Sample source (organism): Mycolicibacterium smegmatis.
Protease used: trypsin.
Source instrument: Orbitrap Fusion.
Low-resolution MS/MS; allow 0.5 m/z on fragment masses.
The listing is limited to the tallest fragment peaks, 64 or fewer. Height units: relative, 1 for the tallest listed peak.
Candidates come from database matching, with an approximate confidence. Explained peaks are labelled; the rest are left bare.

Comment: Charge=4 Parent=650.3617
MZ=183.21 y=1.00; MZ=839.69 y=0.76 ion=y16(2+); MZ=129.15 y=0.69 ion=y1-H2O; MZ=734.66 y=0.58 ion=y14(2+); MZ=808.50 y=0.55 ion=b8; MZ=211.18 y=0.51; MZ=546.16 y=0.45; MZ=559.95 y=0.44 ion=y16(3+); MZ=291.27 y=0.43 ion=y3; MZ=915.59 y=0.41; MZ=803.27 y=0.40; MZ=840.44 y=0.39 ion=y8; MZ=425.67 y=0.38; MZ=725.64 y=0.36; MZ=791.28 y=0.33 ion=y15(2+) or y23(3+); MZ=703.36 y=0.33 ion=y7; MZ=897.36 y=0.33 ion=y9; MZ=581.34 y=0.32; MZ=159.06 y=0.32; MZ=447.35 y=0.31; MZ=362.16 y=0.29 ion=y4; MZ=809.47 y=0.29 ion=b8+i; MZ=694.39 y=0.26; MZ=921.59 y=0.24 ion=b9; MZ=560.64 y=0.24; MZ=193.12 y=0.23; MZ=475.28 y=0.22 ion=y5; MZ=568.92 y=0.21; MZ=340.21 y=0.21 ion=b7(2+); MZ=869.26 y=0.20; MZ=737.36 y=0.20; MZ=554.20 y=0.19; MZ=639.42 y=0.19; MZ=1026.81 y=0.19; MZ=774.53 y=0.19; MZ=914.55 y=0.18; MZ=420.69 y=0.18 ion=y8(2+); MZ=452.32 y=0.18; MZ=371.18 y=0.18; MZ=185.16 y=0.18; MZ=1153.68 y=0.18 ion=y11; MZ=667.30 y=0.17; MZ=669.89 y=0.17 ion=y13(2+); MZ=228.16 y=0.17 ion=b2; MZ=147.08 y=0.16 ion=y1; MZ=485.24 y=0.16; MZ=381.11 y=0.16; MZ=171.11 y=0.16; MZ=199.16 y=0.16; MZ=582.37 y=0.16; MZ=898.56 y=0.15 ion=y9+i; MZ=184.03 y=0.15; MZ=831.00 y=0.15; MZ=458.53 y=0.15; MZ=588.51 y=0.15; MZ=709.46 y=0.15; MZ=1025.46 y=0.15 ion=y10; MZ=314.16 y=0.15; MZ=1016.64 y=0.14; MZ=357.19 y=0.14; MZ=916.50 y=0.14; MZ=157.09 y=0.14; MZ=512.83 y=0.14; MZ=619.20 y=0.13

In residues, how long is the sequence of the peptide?
25 amino acid residues.

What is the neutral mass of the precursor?
Mass (neutral) 2597.418 Da, computed as (m/z − 1.00728) × 4.

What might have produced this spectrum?
  VKPIIGAELPIENAQQGHDLLASGK (confidence 0.99)

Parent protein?
Quinone oxidoreductase (MSMEG_6362, A0R5Y8), residues 290 to 314.